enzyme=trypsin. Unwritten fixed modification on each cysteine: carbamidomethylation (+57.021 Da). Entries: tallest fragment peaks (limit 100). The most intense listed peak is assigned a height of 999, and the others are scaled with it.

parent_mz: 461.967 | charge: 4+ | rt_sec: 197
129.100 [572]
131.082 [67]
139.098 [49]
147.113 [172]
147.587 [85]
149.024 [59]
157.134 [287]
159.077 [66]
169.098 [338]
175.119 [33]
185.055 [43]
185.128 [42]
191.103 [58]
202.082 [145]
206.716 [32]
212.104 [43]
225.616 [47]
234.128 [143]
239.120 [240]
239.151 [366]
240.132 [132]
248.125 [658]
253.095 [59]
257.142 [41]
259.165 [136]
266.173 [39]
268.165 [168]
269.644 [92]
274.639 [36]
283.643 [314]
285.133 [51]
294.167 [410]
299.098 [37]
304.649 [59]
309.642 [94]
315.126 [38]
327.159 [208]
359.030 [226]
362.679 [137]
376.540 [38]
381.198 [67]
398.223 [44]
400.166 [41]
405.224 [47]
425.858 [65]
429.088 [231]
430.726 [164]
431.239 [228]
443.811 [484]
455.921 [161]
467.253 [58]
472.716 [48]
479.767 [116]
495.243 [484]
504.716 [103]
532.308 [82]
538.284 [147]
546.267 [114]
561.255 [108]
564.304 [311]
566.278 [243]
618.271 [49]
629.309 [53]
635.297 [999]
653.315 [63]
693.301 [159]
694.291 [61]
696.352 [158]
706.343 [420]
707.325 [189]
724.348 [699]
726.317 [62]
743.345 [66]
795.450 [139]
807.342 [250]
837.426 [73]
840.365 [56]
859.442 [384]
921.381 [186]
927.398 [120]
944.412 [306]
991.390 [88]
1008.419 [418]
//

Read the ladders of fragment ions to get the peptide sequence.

The neutral mass of the precursor (m/z 461.967, 4+) is 1843.839 Da.

y fragments, read from the C-terminus, starting with one water and one proton (19.018):
y1 147.113: +128.095 = K
y3 431.239: +284.126 = a gap, perhaps F + H
y4 546.267: +115.028 = D
y5 693.301: +147.034 = M(+15.99)
y6 807.342: +114.041 = N
y7 921.381: +114.039 = N
y8 1008.419: +87.038 = S
Last y -> MH+ (whole peptide): 836.43 = a gap, not read here

For the b series, read from the N-terminus and start from a proton (1.007):
b2 294.167: +293.160 = a gap, perhaps H + R
b3 381.198: +87.031 = S
b4 495.243: +114.045 = N
b5 566.278: +71.035 = A
b6 653.315: +87.037 = S
b7 724.348: +71.033 = A
b8 837.426: +113.078 = L/I

Partial sequence: [293.160]SNASALSNNM[Oxidation]D[284.126]K. I and L are not distinguished.

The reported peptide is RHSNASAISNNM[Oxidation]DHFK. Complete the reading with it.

- RH: calculated 293.160, observed 293.160
- HF: calculated 284.127, observed 284.126
Whole peptide: calculated 1843.838 Da, measured 1843.839.

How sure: 99%
Peak labels:
635.297  b6-H2O
724.348  b7
248.125  b4^2
495.243  b4
706.343  b7-H2O
1008.419  y8
294.167  b2
283.643  b5^2
157.134  int(AI-CO)
807.342  y6
566.278  b5
239.120  b4-H2O^2
431.239  y3
327.159  b6^2
707.325  b7-NH3
921.381  y7
147.113  y1
693.301  y5
696.352  a7
538.284  a5
202.082  int(SN)
362.679  b7^2
546.267  y4
561.255  y9^2
504.716  y8^2
991.390  y8-NH3
147.587  b2^2
837.426  b8
381.198  b3
131.082  int(AS-CO)
159.077  int(AS)
743.345  y6-CH4SO
653.315  b6
253.095  int(DH)
191.103  b3^2
285.133  int(HF)
472.716  y8-CH4SO^2
185.128  int(AI)
257.142  int(HF-CO)
266.173  a2
274.639  b5-H2O^2